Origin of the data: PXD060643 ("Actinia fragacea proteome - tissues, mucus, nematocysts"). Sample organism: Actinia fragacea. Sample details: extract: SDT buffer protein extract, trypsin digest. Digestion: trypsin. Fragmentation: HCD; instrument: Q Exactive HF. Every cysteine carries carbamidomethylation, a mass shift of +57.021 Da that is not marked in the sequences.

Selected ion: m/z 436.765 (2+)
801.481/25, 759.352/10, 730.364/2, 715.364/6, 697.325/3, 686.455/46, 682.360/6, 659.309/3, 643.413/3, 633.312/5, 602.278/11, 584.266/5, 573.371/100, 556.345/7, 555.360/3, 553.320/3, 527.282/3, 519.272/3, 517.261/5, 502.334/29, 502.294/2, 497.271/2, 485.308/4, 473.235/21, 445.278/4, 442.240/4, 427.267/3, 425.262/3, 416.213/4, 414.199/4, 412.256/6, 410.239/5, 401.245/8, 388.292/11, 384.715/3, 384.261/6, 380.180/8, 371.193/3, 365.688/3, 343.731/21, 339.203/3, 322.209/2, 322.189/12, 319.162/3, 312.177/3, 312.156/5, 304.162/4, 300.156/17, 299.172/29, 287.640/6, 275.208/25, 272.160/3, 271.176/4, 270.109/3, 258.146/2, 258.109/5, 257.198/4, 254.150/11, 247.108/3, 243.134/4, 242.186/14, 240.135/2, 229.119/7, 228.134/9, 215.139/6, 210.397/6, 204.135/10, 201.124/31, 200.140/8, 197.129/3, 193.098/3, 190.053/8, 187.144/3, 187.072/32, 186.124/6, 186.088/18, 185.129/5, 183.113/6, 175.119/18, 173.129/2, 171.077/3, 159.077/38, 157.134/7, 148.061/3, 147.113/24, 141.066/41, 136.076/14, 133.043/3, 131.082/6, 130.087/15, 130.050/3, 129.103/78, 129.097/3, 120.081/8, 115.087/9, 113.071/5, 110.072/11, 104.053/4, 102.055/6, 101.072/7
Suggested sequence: ADIANLKK
Estimated confidence: 0.99
Other possibilities: none in contention
Matched intensity: 52%
Bonds covered: 7 of 7
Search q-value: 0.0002
From protein: Amine oxidase (LOC116296883, A0A6P8HWT9)
Location: 435-442
Measured neutral mass: 871.515 Da
Cleavage: one end was not made by the enzyme
Order not shown by the fragments: none
Annotation: 147.113 y1; 275.208 y2; 388.292 y3; 502.334 y4; 573.371 y5; 686.455 y6; 343.731 y6²⁺; 801.481 y7; 401.245 y7²⁺; 187.072 b2; 300.156 b3; 371.193 b4; 129.103 y1-H2O; 130.087 y1-NH3; 257.198 y2-H2O; 485.308 y4-NH3; 556.345 y5-NH3; 159.077 a2; 272.160 a3; 299.172 IAN internal; 412.256 IANL internal; 414.199 DIAN internal; 427.267 ANLK internal